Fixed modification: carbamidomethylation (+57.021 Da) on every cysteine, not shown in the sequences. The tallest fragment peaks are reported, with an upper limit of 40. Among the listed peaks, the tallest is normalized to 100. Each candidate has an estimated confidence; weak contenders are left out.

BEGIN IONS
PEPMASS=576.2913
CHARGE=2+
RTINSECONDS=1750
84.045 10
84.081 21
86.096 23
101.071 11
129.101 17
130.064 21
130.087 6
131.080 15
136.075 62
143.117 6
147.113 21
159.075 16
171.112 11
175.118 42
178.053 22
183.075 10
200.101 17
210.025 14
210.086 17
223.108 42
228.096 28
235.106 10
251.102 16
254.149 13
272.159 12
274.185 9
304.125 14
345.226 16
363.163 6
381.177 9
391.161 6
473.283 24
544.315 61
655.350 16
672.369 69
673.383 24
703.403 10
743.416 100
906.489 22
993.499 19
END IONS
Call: ASSYAQAQAVR
P(correct): 0.99
Mods: none
Theoretical neutral mass: 1150.5731 Da
Error: -4.4 ppm
Intensity explained: 72%
Bonds covered: 9 of 10
Protein: Presequence protease, mitochondrial (CYM1, P32898)
Residues: 8-18
Protein's organism: Saccharomyces cerevisiae
Observed mass: 1150.568 Da
Residues the ladder does not order: A1-S2
Matched peaks: 743.416 is y7 | 672.369 is y6 | 136.075 is imm(Y) | 544.315 is y5 | 223.108 is int. SY-28 | 175.118 is y1 | 228.096 is b3-18 | 473.283 is y4 | 906.489 is y8 | 993.499 is y9 | 200.101 is int. AQ | 251.102 is int. SY | 655.350 is y6-17 | 159.075 is b2 | 345.226 is y3 | 131.080 is a2 | 101.071 is imm(Q) | 171.112 is int. AV | 235.106 is int. YA | 84.045 is imm(Q-17) | 274.185 is y2 | 363.163 is int. YAQ | 391.161 is b4-18 | 143.117 is int. AV-28

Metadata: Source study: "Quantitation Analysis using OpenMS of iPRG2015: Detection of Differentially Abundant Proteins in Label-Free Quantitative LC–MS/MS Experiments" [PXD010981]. The analysed material came from Saccharomyces cerevisiae. Sample details: strain: S288c (ATCC 204508); material: tryptic digest of whole cells with spiked-in protein digests; spike-in mixture: sample 1. Proteins were subjected to digestion with trypsin. Spectra from Q Exactive, fragmentation method HCD.